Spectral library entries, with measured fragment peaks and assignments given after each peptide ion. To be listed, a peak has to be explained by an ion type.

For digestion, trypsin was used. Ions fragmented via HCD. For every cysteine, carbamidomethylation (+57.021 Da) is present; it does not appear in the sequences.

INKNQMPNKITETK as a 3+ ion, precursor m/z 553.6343
930.514 100 [y8]
248.160 85 [y2]
478.252 53 [y4]
243.110 50 [internal-NQ]
243.145 45 [internal-NK]
764.887 42 [y13-NH3^2]
773.414 32 [y13^2]
591.332 32 [y5]
1061.566 28 [y9]
652.330 21 [y11^2]
200.139 20 [a2]
228.133 20 [b2]
Confidence: near certain